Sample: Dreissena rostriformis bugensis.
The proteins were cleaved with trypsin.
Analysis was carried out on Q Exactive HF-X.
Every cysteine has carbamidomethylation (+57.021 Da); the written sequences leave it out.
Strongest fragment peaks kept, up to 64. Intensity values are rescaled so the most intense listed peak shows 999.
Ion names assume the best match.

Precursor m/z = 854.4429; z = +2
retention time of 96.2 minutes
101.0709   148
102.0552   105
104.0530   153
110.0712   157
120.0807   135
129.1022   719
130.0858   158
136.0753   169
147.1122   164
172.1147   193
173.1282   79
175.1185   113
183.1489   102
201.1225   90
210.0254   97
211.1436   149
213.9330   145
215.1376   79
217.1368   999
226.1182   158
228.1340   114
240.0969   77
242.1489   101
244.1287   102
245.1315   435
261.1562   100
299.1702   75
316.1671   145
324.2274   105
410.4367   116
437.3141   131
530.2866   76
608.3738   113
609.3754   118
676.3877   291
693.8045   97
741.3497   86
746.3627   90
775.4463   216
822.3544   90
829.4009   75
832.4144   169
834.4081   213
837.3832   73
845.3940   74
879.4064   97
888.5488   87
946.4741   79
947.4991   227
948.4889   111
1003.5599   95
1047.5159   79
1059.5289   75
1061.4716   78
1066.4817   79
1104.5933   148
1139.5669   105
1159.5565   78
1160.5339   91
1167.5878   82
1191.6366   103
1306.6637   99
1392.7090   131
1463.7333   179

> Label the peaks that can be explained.
147.1122 (y1 +K), 676.3877 (y6), 775.4463 (y7 +V), 888.5488 (y8 +I), 1003.5599 (y9 +D), 1104.5933 (y10 +T), 1191.6366 (y11 +S), 1392.7090 (y13 +SN), 1463.7333 (y14 +A), 245.1315 (b2 +MI), 316.1671 (b3 +A), 129.1022 (y1-H2O), 130.0858 (y1-NH3), 217.1368 (a2), 104.0530 (imm(M))

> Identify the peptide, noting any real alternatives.
MIASNSTDIVTTDLVK (confidence 0.99)

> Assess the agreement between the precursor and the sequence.
The deviation from the calculated m/z of 854.4453 is -2.8 ppm.

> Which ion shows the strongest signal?
At m/z 217.1368: a2, corresponding to the first 2 residues (MI), charge 1+, minus CO.

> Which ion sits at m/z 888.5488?
The peak at m/z 888.5488 comes from y8, that is, the last 8 residues (IVTTDLVK), charge 1+.